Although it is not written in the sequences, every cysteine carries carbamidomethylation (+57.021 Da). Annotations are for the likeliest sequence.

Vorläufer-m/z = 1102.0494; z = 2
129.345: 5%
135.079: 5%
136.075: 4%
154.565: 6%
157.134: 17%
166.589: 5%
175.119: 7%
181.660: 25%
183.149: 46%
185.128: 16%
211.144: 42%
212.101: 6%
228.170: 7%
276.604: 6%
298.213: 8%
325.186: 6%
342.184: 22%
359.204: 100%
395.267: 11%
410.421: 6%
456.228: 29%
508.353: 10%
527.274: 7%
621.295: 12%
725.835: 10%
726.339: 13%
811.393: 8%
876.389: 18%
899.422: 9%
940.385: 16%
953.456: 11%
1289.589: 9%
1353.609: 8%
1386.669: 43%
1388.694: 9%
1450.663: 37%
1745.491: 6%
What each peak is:
175.119 y1 +R
359.204 y3 +PS
621.295 y5 +FD
940.385 y8 +GM(ox)D
1353.609 y13
1450.663 y14 +P
725.835 y14(2+)
953.456 y18(2+)
185.128 b2 +AL
298.213 b3 +L
395.267 b4 +P
508.353 b5 +I
876.389 y8-CH4SO
1386.669 y14-CH4SO
157.134 a2
183.149 internal-LP-CO
211.144 internal-LP
212.101 internal-NP
342.184 internal-PIM
456.228 internal-PIMN
726.339 y14(2+) iso1
Interpretation: ALLPIMNPGGSIVGM(ox)DFDPSR (99%)
Formula: C96H155N25O30S2; Calculated mass: 2202.0813 Da; Cleavages seen: 10 of 20; Protein match: Enoyl-[acyl-carrier-protein] reductase [NADH] (inhA, P9WGR1); Protein positions: 133-153; Protein's organism: Mycobacterium tuberculosis; Stretches of unproven order: A1-L2, M6-N7, G9-V13, G14-D16, F17-D18, P19-S20

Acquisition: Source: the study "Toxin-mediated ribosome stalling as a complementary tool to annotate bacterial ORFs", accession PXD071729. In terms of species, the sample is from Mycobacterium tuberculosis H37Rv. The study uses induction of the ribosome-stalling toxin VapC4 in Mycobacterium tuberculosis to find newly synthesized proteins and help annotate open reading frames. A vapC4 expression plasmid was induced (or not) with anhydrotetracycline in a parental strain and a vapBC4 deletion strain, and nascent proteins were labelled and enriched. The proteins were cleaved with trypsin. MS used: Orbitrap Eclipse.